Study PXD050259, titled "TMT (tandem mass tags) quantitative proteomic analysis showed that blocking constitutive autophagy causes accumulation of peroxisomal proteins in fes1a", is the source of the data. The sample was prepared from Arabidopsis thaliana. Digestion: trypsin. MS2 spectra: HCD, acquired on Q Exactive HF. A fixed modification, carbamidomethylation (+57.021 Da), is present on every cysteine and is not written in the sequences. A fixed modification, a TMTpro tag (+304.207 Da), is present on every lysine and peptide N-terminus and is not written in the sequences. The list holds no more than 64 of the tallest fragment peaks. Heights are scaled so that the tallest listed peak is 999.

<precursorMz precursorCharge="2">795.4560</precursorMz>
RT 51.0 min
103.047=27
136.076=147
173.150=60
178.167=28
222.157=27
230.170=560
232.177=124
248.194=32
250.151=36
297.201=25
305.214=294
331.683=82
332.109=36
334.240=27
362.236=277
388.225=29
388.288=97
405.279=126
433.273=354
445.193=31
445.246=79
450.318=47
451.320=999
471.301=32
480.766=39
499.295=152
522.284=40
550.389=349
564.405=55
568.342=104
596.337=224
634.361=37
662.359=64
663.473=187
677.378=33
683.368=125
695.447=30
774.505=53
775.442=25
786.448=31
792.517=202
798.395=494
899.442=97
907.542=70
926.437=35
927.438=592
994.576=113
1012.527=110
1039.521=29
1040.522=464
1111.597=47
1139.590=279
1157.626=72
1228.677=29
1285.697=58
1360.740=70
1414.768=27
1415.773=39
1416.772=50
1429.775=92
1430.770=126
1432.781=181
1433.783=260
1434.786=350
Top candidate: GAYSDELVK
Estimated confidence: confident
Next best: none
Mods: only the fixed ones
Chemical formula: C59[13C]14H118N12[15N]4O22
Theoretical neutral mass: 1588.8958 Da
Precursor error: +1.1 ppm
Cleavages seen: 8 of 8
Order not fixed by the main ion series: none
Assignments: Imm-Y = 136.08, intact tag = 305.21, internal SDE = 332.11, a1 = 334.24, b1 = 362.24, a2 = 405.28, b2 = 433.27, internal SDEL = 445.19, y1 = 451.32, y2 = 550.39, a3 = 568.34, b3 = 596.34, y3 = 663.47, b4 = 683.37, y4-H2O = 774.51, precursor-H2O^2+ = 786.45, y4 = 792.52, b5 = 798.40, a6 = 899.44, y5 = 907.54, b6 = 927.44, y6 = 994.58, a7 = 1012.53, b7 = 1040.52, a8 = 1111.60, b8 = 1139.59, y8 = 1228.68